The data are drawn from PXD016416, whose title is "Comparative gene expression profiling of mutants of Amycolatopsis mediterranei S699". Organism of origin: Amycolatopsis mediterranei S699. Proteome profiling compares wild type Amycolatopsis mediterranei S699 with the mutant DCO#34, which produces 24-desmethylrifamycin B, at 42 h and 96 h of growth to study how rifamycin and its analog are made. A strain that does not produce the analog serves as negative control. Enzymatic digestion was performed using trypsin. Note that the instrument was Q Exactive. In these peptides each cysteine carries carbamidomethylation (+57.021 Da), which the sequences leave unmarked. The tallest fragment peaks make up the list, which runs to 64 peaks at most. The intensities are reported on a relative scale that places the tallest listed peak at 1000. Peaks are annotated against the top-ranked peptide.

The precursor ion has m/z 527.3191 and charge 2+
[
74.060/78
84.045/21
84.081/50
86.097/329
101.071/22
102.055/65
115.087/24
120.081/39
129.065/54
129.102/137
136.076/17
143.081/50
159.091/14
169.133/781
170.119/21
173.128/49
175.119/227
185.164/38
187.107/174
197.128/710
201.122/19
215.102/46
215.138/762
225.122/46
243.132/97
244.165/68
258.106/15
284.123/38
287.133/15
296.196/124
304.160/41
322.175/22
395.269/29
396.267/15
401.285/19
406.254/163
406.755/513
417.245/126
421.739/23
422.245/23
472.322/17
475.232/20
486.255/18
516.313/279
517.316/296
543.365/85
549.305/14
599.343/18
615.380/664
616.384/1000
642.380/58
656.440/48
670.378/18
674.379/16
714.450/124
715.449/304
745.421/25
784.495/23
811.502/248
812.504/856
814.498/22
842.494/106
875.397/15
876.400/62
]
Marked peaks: immonium E-H2O 84.045; immonium L/I 86.097; a1 102.055; y1 175.119; a2 215.138; b2-H2O 225.122; b2 243.132; y2-NH3 287.133; internal PVV 296.196; y2 304.160; b3-H2O 322.175; y7²⁺ 406.254; y3 417.245; y4 516.313; y5 615.380; y6 714.450; y7 811.502
Top candidate: EIPVVVLER (confidence 0.99)
Chemical formula: C48H84N12O14; Precursor mass error: +0.6 ppm; Share of listed intensity explained: 35%; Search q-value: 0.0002; Protein's organism: Amycolatopsis mediterranei; Neutral mass: 1052.624 Da; Order not shown by the fragments: E1-I2